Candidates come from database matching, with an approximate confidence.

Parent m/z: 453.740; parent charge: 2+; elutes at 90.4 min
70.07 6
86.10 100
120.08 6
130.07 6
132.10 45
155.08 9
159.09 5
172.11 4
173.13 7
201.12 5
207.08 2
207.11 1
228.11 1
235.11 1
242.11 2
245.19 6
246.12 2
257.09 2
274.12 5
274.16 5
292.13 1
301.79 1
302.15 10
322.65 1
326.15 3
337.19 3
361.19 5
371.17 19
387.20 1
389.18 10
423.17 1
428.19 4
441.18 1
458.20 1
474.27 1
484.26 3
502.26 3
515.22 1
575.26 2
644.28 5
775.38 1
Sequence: WSPGFSLL - 99%
Modifications: none; Molecular formula: C45H63N9O11; Explained intensity: 85%; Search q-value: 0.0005; From protein: Cytochrome b-c1 complex subunit 2, mitochondrial (SMACR_07797, A0A8S8ZML6); Position in protein: 291-298; Organism: Sordaria macrospora; Precursor neutral mass: 905.465 Da
Ions assigned:
70.07 6 imm. P
86.10 100 imm. L/I
120.08 6 imm. F
130.07 6 ?
132.10 45 y1
155.08 9 int PG
159.09 5 imm. W
172.11 4 ?
173.13 7 int SL-CO
201.12 5 int SL
207.08 2 ?
207.11 1 int FS-CO
228.11 1 ?
235.11 1 int FS
242.11 2 int SPG
245.19 6 y2
246.12 2 a2
257.09 2 ?
274.12 5 b2
274.16 5 ?
292.13 1 int GFS
301.79 1 ?
302.15 10 int PGF
322.65 1 ?
326.15 3 ?
337.19 3 ?
361.19 5 ?
371.17 19 b3
387.20 1 ?
389.18 10 int SPGF
423.17 1 ?
428.19 4 b4
441.18 1 ?
458.20 1 ?
474.27 1 ?
484.26 3 ?
502.26 3 int PGFSL
515.22 1 ?
575.26 2 b5
644.28 5 b6-H2O
775.38 1 b7

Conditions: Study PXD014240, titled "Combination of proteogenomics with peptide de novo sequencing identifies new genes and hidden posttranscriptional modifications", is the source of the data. The sample originates from Sordaria macrospora. Experimental condition: strain: R19027 (wild type); genotype: wild type; genome: PRJNA391581; material: mycelium; time: 7 days; medium: BMM liquid medium; method: trypsin digestion, pH 8. Peptides were produced with trypsin as the protease.